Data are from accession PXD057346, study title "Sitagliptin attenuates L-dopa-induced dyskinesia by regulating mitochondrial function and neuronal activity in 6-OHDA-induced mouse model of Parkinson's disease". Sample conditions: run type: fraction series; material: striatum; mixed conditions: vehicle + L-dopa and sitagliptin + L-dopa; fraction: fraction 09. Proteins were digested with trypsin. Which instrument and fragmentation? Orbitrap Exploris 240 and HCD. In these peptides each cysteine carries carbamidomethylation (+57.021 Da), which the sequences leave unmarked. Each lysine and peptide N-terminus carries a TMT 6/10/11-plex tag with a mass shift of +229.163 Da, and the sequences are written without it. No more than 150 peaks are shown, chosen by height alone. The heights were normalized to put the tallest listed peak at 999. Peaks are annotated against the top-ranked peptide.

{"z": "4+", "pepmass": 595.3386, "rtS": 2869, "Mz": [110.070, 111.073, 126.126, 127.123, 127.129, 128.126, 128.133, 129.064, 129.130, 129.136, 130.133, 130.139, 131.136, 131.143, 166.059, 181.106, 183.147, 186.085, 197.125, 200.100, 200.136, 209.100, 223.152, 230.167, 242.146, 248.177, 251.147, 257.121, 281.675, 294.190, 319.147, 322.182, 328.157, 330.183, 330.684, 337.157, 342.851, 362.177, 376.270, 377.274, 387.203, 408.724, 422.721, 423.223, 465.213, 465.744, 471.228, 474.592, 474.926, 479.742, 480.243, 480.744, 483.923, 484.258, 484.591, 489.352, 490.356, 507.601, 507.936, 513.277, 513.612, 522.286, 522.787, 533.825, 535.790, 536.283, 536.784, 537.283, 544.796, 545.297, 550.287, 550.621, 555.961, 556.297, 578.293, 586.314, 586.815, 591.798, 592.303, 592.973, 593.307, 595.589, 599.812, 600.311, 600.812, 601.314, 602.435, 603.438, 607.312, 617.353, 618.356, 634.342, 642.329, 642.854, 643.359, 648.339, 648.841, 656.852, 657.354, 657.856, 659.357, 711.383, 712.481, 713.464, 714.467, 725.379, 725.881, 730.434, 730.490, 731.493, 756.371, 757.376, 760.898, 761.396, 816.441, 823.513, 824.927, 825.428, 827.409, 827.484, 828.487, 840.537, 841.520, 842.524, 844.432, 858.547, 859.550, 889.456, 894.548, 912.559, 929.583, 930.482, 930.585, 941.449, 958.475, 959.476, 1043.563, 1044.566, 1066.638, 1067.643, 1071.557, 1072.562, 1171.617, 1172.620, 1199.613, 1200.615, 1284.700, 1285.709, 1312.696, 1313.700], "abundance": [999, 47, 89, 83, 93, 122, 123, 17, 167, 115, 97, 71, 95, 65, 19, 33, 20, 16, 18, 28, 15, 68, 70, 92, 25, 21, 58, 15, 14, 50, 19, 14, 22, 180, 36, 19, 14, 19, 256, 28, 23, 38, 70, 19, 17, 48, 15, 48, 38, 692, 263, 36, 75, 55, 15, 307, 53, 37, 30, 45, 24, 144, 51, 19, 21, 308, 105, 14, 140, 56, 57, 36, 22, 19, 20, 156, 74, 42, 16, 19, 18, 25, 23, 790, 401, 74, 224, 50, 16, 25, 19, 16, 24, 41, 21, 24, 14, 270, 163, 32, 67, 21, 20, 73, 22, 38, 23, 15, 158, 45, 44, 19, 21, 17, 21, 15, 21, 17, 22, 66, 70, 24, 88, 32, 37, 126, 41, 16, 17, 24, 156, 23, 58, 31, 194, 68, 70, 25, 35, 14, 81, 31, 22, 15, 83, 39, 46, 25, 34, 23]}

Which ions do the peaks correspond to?
376.270 is y1; 489.352 is y2; 602.435 is y3; 730.490 is y4; 858.547 is y5; 929.583 is y6; 1066.638 is y7; 533.825 is y7++; 659.357 is b4; 330.183 is b4++; 387.203 is b6++; 844.432 is b7; 422.721 is b7++; 958.475 is b8; 479.742 is b8++; 1071.557 is b9; 536.283 is b9++; 1199.613 is b10; 600.311 is b10++; 1312.696 is b11; 656.852 is b11++; 725.379 is b12++; 483.923 is b12+++; 760.898 is b13++; 507.601 is b13+++; 824.927 is b14++; 550.287 is b14+++; 592.973 is b15+++; 712.481 is y4-H2O; 713.464 is y4-NH3; 841.520 is y5-NH3; 912.559 is y6-NH3; 642.329 is b4-NH3; 756.371 is b6-NH3; 827.409 is b7-NH3; 941.449 is b8-NH3; 471.228 is b8-NH3++; 591.798 is b10-NH3++; 648.339 is b11-NH3++; 816.441 is a7; 930.482 is a8; 1043.563 is a9; 1171.617 is a10; 1284.700 is a11; 129.064 is internal-GA; 181.106 is internal-HA-CO; 186.085 is internal-AN; 200.100 is internal-AQ; 209.100 is internal-HA; 223.152 is internal-LH-CO; 242.146 is internal-IQ; 251.147 is internal-LH; 257.121 is internal-QQ; 322.182 is internal-LHA; 328.157 is internal-AQQ; 337.157 is internal-HAQ; 465.213 is internal-HAQQ; 110.070 is Imm-H; 230.167 is tag ion; 126.126 is tag reporter; 127.123 is tag reporter; 127.129 is tag reporter; 128.126 is tag reporter; 128.133 is tag reporter; 129.130 is tag reporter; 129.136 is tag reporter; 130.133 is tag reporter; 130.139 is tag reporter; 131.136 is tag reporter; 131.143 is tag reporter; 111.073 is Imm-H isotope; 330.684 is b4++ isotope; 377.274 is y1 isotope; 423.223 is b7++ isotope; 480.243 is b8++ isotope; 480.744 is b8++ 2nd isotope; 484.258 is b12+++ isotope; 484.591 is b12+++ 2nd isotope; 490.356 is y2 isotope; 507.936 is b13+++ isotope; 536.784 is b9++ isotope; 537.283 is b9++ 2nd isotope; 550.621 is b14+++ isotope; 592.303 is b10-NH3++ isotope; 593.307 is b15+++ isotope; 600.812 is b10++ isotope; 601.314 is b10++ 2nd isotope; 603.438 is y3 isotope; 648.841 is b11-NH3++ isotope; 657.354 is b11++ isotope; 657.856 is b11++ 2nd isotope; 714.467 is y4-NH3 isotope; 725.881 is b12++ isotope; 731.493 is y4 isotope; 757.376 is b6-NH3 isotope; 761.396 is b13++ isotope; 825.428 is b14++ isotope; 842.524 is y5-NH3 isotope; 859.550 is y5 isotope; 930.585 is y6 isotope; 959.476 is b8 isotope; 1044.566 is a9 isotope; 1067.643 is y7 isotope; 1072.562 is b9 isotope; 1172.620 is a10 isotope; 1200.615 is b10 isotope; 1285.709 is a11 isotope; 1313.700 is b11 isotope

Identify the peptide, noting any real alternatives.
#1 RASDGGANIQLHAQQLLK | 0.99

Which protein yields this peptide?
Serine/threonine-protein kinase SIK3 (Sik3, Q6P4S6), residues 549 to 566.